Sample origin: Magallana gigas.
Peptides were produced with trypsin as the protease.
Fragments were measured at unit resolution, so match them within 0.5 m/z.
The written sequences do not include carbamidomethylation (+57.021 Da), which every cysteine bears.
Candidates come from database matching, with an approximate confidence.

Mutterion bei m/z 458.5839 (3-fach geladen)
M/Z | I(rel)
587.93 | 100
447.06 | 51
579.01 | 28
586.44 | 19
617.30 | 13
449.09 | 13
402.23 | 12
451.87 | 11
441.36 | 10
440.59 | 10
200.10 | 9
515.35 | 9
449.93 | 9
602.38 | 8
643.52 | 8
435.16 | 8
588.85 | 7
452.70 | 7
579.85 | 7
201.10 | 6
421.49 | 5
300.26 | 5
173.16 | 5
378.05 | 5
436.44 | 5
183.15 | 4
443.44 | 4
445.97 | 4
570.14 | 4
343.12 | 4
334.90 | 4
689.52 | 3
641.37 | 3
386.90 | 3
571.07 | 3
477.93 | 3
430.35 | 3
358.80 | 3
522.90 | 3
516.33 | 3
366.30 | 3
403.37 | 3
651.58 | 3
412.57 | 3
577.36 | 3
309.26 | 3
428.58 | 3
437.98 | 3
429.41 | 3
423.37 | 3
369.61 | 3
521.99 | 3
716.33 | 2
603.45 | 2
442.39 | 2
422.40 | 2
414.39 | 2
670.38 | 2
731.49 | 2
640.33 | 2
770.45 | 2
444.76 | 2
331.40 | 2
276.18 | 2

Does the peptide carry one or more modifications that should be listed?
The answer is no.

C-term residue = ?
K = lysine.

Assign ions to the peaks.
[(200.10, "b2"), (402.23, "y4"), (403.37, "y4 iso1"), (515.35, "y5"), (516.33, "y5 iso1"), (579.01, "y11-H2O++"), (587.93, "y11++"), (602.38, "y6"), (603.45, "y6 iso1"), (689.52, "y7")]

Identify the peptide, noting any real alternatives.
AQNKENSSLAALK (prob. 0.99)

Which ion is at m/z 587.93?
The signal at m/z 587.93 corresponds to y11++, namely the last 11 residues (NKENSSLAALK), charge 2+.

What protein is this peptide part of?
Serine/threonine-protein kinase 10 (CGI_10009786, K1PC81), residues 55 to 67; the same sequence is also encoded elsewhere (other genes: 1).

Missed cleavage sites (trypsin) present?
Uncut after K4; total 1.

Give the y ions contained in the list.
y4, y5, y6, y7 and y11.